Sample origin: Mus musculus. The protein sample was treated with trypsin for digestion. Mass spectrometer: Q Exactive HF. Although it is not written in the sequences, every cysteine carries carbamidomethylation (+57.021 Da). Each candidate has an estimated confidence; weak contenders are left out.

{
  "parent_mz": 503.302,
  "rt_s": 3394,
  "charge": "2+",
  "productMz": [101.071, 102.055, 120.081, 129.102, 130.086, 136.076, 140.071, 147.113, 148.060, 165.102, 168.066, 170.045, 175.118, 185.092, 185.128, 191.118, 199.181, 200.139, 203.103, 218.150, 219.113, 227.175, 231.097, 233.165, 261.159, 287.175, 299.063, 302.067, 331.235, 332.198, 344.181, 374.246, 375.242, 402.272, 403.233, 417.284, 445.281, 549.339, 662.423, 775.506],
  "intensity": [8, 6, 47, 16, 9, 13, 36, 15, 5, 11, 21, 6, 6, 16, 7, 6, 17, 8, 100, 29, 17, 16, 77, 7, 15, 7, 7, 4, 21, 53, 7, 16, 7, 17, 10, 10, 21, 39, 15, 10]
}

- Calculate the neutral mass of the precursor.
  1004.589 Da, the result of (m/z minus 1.00728) times 2.

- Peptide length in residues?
  It contains 9 residues.

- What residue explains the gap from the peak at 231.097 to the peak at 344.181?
  The residue matching the gap of 113.084 is leucine or isoleucine (L/I), residue mass 113.084.

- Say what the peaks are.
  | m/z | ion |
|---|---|
| 102.055 | E immonium |
| 120.081 | F immonium |
| 129.102 | y1-H2O |
| 130.086 | y1-NH3 |
| 147.113 | y1 |
| 185.128 | int. AL |
| 191.118 | int. FA-CO |
| 199.181 | int. LL-CO |
| 203.103 | a2 |
| 219.113 | int. FA |
| 227.175 | int. LL |
| 231.097 | b2 |
| 233.165 | int. LF-CO |
| 261.159 | int. LF |
| 331.235 | y3 |
| 332.198 | int. LFA |
| 344.181 | b3 |
| 374.246 | int. LLF |
| 402.272 | y4 |
| 403.233 | int. LFAA |
| 445.281 | int. LLFA |
| 549.339 | y5 |
| 662.423 | y6 |
| 775.506 | y7 |

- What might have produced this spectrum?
  TELLFAALK (95%)

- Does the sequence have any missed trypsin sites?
  It has none.

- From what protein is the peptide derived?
  Dedicator of cytokinesis protein 5 (Dock5, B2RY04), residues 750 to 758.